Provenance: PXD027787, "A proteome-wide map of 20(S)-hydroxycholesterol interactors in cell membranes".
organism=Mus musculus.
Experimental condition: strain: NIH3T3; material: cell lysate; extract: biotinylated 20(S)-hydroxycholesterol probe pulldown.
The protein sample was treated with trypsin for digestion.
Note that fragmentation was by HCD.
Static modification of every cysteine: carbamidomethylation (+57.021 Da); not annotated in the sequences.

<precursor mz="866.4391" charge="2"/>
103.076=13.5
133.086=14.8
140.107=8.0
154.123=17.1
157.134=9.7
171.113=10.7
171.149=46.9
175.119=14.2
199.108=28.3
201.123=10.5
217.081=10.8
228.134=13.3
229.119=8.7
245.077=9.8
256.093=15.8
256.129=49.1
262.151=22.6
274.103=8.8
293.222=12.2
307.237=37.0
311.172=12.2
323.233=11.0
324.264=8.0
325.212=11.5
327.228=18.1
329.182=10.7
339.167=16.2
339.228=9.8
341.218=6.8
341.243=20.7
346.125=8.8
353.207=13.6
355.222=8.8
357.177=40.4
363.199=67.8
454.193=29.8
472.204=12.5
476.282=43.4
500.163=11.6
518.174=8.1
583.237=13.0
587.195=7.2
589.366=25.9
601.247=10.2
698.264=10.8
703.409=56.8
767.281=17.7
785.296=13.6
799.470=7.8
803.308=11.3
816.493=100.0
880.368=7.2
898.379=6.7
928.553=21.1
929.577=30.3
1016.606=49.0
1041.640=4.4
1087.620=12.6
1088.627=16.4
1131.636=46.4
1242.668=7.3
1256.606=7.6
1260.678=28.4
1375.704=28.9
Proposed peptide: (+27.99)-GLGTDEDSILNLLTSR
Reliability: 85%
Competing matches: n/a
Mods: formylation on the N-terminus
Elemental formula: C72H122N20O29
Error: -2.9 ppm
Cleavages seen: 14 of 15
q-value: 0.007
From protein: Annexin A5 (Anxa5, P48036)
Location: 28-43
Taxon: Mus musculus
Measured neutral mass: 1730.864 Da
Order not fixed by the main ion series: G1-L2
Interpreted peaks: 175.119 = y1; 262.151 = y2; 363.199 = y3; 476.282 = y4; 589.366 = y5; 703.409 = y6; 816.493 = y7; 929.577 = y8; 1016.606 = y9; 1131.636 = y10; 1260.678 = y11; 1375.704 = y12; 199.108 = b2; 256.129 = b3; 357.177 = b4; 472.204 = b5; 601.247 = b6; 803.308 = b8; 1256.606 = b12; 799.470 = y7-NH3; 1242.668 = y11-H2O; 339.167 = b4-H2O; 454.193 = b5-H2O; 583.237 = b6-H2O; 698.264 = b7-H2O; 785.296 = b8-H2O; 898.379 = b9-H2O; 171.113 = a2; 228.134 = a3; 329.182 = a4; 201.123 = SI internal; 217.081 = TD internal; 245.077 = DE internal; 256.093 = GTD-H2O internal; 274.103 = GTD internal; 341.218 = ILN internal; 346.125 = TDE internal